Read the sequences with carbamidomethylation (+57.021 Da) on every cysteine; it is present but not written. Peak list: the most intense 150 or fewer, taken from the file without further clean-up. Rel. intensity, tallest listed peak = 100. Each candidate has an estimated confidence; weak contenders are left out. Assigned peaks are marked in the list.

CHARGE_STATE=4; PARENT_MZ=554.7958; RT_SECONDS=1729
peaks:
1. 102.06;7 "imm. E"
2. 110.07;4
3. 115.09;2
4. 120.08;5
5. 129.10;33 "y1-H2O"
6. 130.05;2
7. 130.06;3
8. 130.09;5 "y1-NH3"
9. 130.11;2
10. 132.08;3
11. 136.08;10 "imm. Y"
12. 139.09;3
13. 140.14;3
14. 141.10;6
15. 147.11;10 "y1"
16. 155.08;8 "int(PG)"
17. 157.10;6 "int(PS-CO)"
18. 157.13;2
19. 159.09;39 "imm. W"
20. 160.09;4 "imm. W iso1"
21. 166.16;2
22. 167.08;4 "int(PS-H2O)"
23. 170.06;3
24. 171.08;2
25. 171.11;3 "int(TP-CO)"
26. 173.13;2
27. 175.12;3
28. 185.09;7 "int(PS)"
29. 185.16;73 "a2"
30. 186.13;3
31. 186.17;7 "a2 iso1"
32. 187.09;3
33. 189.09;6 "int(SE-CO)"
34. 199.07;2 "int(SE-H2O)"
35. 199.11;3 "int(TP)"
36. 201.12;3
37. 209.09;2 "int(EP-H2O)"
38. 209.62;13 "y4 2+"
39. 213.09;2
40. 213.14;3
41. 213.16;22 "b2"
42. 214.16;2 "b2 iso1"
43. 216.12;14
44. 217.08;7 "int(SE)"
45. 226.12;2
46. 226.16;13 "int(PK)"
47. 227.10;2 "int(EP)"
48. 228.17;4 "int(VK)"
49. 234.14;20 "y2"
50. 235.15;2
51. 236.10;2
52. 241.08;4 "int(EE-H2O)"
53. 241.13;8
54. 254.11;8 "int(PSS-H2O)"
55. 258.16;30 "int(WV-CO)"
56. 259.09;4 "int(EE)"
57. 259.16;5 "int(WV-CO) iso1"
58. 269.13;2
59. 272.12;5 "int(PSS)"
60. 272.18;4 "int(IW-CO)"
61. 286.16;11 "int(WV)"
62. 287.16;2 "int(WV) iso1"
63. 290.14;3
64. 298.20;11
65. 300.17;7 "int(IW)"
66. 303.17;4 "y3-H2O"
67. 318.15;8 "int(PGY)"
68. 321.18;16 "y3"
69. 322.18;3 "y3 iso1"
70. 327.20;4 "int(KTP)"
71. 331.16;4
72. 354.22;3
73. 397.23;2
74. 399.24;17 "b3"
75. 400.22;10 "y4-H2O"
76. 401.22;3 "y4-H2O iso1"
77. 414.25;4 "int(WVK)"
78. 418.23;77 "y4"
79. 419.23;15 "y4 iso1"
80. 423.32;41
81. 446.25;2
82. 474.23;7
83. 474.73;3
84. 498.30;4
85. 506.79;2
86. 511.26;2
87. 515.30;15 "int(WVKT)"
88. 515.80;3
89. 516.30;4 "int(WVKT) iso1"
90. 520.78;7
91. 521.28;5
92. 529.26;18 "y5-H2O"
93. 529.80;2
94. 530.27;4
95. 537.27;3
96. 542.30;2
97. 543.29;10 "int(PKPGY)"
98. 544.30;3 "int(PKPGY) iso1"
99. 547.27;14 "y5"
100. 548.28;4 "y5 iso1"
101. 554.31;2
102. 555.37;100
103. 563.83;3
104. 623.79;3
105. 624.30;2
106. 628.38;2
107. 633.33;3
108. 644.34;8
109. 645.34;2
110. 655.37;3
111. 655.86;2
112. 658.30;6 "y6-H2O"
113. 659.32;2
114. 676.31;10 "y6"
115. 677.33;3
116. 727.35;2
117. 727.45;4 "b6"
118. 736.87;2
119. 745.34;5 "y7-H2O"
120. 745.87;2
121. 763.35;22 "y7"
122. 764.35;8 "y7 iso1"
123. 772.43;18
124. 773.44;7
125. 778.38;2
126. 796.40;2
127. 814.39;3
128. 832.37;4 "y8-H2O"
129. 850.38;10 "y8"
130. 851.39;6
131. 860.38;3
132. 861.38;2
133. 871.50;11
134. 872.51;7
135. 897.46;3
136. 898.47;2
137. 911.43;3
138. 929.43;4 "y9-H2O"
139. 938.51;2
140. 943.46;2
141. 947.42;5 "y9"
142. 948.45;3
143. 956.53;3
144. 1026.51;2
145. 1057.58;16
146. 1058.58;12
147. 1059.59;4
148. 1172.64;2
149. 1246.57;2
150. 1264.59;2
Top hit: VIWVKTPKPGYPSSEEPSSK [99%]
Chemical formula: C102H158N24O31; Calculated monoisotopic mass: 2215.1525 Da; Precursor error: +0.7 ppm; Bonds covered: 12 of 19; Residues whose order the peaks leave open: V1-I2, V4-T6, P7-Y11

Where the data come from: Experimental condition: run type: standard. Fragmentation technique: HCD. Source: synthetic peptides.